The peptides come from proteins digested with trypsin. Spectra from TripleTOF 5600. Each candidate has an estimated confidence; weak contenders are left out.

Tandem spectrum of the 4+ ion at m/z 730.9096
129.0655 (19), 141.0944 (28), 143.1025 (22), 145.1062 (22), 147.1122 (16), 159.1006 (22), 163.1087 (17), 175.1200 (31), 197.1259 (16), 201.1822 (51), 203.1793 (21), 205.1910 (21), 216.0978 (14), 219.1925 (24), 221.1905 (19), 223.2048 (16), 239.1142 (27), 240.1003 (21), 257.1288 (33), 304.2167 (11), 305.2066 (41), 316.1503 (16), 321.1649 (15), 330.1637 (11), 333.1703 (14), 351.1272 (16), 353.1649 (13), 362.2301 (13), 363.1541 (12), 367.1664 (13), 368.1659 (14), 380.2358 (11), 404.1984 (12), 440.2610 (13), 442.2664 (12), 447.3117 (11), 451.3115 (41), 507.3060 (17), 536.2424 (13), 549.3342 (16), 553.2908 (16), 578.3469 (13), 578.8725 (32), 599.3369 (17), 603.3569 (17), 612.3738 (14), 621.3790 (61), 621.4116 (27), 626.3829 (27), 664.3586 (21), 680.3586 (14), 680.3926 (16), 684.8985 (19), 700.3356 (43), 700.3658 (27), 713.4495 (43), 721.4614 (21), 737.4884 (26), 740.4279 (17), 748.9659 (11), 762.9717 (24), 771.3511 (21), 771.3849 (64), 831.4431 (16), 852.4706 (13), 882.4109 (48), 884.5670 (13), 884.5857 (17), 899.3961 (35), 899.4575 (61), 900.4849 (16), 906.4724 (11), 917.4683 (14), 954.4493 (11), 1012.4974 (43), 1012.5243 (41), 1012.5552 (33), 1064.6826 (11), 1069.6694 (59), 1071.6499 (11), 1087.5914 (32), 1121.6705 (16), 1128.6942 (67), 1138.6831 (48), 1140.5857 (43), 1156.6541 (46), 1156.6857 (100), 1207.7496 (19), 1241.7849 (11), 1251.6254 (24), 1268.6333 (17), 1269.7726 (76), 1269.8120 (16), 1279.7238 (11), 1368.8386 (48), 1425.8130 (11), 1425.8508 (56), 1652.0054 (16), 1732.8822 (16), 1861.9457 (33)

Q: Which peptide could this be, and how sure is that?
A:
1) [+304.2054]-K[+304.2054]FANSLVGVQQQLQAFNTYR | 0.99

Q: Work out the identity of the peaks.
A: 175.1200 y1, 536.2424 y4-NH3, 626.3829 b6-H2O++, 700.3356 y5, 713.4495 b8++, 762.9717 b9++, 771.3849 y6, 882.4109 y7-NH3, 884.5857 b2, 917.4683 y16-H2O++, 1012.5243 y8, 1069.6694 b4, 1128.6942 a5, 1138.6831 b5-H2O, 1140.5857 y9, 1156.6857 b5, 1241.7849 a6, 1251.6254 y10-NH3, 1268.6333 y10, 1269.7726 b6, 1368.8386 b7, 1425.8508 b8

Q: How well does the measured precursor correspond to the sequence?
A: Calc. m/z 730.9118, error -3.0 ppm.

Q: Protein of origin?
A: Spectrin beta chain (SPTBN1, A0ABI7VQT8), residues 329 to 348.

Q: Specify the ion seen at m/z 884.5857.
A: Peak at m/z 884.5857, assigned b2: the first 2 residues (KF), charge 1+.

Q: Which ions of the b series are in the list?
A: b2, b4, b5, b6, b7, b8 and b9.